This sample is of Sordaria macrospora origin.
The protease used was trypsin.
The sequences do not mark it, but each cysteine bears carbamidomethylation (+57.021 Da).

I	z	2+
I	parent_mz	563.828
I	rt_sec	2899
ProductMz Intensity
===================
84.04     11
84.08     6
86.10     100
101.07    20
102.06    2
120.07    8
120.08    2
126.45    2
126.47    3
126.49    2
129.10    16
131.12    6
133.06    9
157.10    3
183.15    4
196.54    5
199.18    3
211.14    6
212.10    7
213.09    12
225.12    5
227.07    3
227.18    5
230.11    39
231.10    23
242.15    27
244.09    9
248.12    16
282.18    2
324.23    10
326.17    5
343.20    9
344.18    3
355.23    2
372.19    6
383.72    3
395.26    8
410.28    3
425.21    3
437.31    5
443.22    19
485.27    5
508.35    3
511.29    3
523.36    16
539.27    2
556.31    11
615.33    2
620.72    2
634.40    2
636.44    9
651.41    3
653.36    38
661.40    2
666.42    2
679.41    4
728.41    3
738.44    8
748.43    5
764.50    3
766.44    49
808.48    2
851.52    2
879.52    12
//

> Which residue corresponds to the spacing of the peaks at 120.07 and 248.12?
gap=128.05; residue=glutamine (Q); residue mass=128.06

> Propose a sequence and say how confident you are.
DQKAPIILQT
Match confidence: confident

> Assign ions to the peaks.
- y1, 120.07
- y2, 248.12
- b2, 244.09
- b3, 372.19
- b4, 443.22
- b6, 653.36
- b7, 766.44
- b7++, 383.72
- b8, 879.52
- y1-H2O, 102.06
- y2-H2O, 230.11
- y2-NH3, 231.10
- y3-H2O, 343.20
- y3-NH3, 344.18
- y6-H2O, 666.42
- y7-NH3, 738.44
- b2-NH3, 227.07
- b4-H2O, 425.21
- b7-H2O, 748.43
- int. PI-CO, 183.15
- int. II-CO, 199.18
- int. PI, 211.14
- int. II, 227.18
- int. LQ, 242.15
- int. API, 282.18
- int. PII, 324.23
- int. ILQ, 355.23
- int. APII, 395.26
- int. KAPI, 410.28
- int. PIIL, 437.31
- imm Q-NH3, 84.04
- imm K-NH3, 84.08
- imm L/I, 86.10
- imm Q, 101.07

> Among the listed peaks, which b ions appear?
b2, b3, b4, b6, b7 and b8.

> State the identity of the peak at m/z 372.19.
You are looking at b3 at m/z 372.19, which corresponds to the first 3 residues (DQK), charge 1+.